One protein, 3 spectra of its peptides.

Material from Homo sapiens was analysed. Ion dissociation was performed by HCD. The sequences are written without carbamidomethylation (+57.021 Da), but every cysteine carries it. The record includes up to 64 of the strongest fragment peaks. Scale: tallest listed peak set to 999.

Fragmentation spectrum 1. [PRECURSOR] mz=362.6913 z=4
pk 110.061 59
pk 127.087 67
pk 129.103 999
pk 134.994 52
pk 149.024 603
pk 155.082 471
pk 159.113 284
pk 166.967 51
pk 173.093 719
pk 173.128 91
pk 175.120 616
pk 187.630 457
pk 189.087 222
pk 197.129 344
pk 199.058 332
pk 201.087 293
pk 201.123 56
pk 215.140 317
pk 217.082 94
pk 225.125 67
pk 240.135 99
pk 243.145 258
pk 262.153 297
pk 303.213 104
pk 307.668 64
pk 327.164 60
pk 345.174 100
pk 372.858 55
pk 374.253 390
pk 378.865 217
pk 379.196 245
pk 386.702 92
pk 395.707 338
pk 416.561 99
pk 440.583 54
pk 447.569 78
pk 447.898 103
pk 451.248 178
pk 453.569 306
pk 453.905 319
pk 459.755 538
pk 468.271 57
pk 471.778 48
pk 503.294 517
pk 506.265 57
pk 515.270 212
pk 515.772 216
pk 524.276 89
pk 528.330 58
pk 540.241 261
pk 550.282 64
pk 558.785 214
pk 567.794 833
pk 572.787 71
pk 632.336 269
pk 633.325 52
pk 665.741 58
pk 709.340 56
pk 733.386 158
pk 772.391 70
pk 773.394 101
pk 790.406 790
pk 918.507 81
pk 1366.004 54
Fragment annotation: a2 at 173.093 | internal LS-CO at 173.128 | y1 at 175.120 | y3++ at 187.630 | internal SE-CO at 189.087 | b2 at 201.087 | internal LS at 201.123 | internal SE at 217.082 | y4-H2O++ at 243.145 | y2 at 303.213 | y5-H2O++ at 307.668 | y3 at 374.253 | y10+++ at 378.865 | y10+++ isotope at 379.196 | y7-H2O++ at 386.702 | y7++ at 395.707 | y11+++ at 416.561 | y8++ at 459.755 | y4 at 503.294 | y9-H2O++ at 515.270 | y9-H2O++ isotope at 515.772 | y9++ at 524.276 | y10-H2O++ at 558.785 | y10++ at 567.794 | y5 at 632.336 | y6 at 733.386 | y7-H2O at 772.391 | y7 at 790.406 | y8 at 918.507
Sequence: AELSEKGTEEAKR
How sure: confident
Other contenders: nothing close

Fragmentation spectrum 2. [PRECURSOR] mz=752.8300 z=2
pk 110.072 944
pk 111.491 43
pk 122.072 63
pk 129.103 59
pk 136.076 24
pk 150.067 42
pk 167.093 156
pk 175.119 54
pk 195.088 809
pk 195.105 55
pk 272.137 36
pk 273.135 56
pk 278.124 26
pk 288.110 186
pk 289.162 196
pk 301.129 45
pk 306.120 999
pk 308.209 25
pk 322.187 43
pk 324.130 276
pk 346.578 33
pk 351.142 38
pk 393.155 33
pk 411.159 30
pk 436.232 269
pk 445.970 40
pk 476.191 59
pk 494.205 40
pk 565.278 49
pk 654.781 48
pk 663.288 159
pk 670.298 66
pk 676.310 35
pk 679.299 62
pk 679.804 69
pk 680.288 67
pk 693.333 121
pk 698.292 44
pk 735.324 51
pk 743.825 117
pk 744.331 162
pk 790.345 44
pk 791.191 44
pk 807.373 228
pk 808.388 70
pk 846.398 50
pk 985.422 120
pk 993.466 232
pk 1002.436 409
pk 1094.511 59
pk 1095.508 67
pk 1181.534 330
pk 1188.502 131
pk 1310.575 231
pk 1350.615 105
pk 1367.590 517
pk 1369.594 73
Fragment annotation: immonium H at 110.072 | a2 at 167.093 | b2 at 195.088 | internal WN-CO at 273.135 | internal WN at 301.129 | b3-H2O at 306.120 | y2 at 322.187 | b3 at 324.130 | b4-H2O at 393.155 | b4 at 411.159 | y3 at 436.232 | b5-H2O at 494.205 | y4 at 565.278 | b11++ at 670.298 | y5-NH3 at 676.310 | b6-H2O at 680.288 | y5 at 693.333 | b6 at 698.292 | prec-H2O++ at 743.825 | prec-NH3++ at 744.331 | y6-NH3 at 790.345 | y6 at 807.373 | y7 at 993.466 | y8 at 1094.511 | y8 isotope at 1095.508 | y9 at 1181.534 | y10 at 1310.575 | y11 at 1367.590
Sequence: HGESTWNQENRF
How sure: fairly confident
Other contenders: nothing close

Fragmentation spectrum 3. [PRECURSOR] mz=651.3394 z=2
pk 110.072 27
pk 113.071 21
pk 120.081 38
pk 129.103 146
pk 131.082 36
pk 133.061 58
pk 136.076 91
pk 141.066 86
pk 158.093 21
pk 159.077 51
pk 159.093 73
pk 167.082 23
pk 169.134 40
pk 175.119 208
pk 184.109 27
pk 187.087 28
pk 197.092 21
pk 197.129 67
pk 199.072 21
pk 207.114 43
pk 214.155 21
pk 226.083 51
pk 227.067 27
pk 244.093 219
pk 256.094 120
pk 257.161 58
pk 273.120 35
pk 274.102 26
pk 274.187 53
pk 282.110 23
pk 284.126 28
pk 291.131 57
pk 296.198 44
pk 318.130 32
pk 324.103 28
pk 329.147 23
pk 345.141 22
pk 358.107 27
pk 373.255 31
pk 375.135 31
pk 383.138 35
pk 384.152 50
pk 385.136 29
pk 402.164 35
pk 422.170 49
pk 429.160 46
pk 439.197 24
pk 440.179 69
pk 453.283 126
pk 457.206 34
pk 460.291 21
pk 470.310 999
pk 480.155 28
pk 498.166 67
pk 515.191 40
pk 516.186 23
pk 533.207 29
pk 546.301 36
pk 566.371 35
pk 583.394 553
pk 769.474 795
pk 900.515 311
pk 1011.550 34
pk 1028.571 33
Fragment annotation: a2 at 131.082 | b2-H2O at 141.066 | y1-NH3 at 158.093 | b2 at 159.077 | immonium W at 159.093 | internal PV-CO at 169.134 | y1 at 175.119 | internal PV at 197.129 | internal DQ at 244.093 | b3-H2O at 256.094 | y2-NH3 at 257.161 | b3 at 274.102 | y2 at 274.187 | internal PVV at 296.198 | internal MW at 318.130 | internal TDQ at 345.141 | y3 at 373.255 | internal DQM at 375.135 | b4-H2O at 384.152 | b4-NH3 at 385.136 | b4 at 402.164 | y4-NH3 at 453.283 | y4 at 470.310 | b5-H2O at 515.191 | b5-NH3 at 516.186 | b5 at 533.207 | y5-NH3 at 566.371 | y5 at 583.394 | y6 at 769.474 | y7 at 900.515 | y8-NH3 at 1011.550 | y8 at 1028.571
Sequence: GTDQMWLPVVR
How sure: confident
Other contenders: nothing close

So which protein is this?
Phosphoglycerate mutase 2 (PGAM2, P15259).

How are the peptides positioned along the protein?
HGESTWNQENRF (11-22), AELSEKGTEEAKR (28-40), GTDQMWLPVVR (73-83).

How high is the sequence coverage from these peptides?
36 of 253 residues; coverage 14%.